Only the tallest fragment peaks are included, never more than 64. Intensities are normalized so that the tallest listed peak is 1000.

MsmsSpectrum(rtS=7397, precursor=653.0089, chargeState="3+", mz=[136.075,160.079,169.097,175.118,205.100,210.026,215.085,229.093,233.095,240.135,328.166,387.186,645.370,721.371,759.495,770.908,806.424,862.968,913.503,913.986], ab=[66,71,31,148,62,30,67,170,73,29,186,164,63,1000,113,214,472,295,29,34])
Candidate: MTIAVPAERVEN[+0.9840]EVNKR, fair; else MTIAVPAERVENEVN[+0.9840]KR, speculative
Annotation, taking the likeliest candidate: y12 2+ at 721.371 | y14 2+ at 806.424 | y15 2+ at 862.968 | y13 2+ at 770.908 | b3-H2O at 328.166 | y1 at 175.118 | b2 at 233.095 | b2-H2O at 215.085 | y5 at 645.370 | a2 at 205.100 | internal PA at 169.097 | y16 2+ at 913.503

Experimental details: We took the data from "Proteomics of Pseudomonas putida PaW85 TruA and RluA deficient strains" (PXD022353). In terms of species, the sample is from Pseudomonas putida KT2440. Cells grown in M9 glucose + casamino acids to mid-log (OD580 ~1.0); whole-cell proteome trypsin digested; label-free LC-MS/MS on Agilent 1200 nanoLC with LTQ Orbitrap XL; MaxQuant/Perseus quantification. The sample: strain: PaW85 (KT2440 isogenic); material: whole cells; genotype: wild type; medium: M9 glucose + casamino acids; time: mid-log phase. Cleavage enzyme: trypsin. Measured on LTQ Orbitrap XL.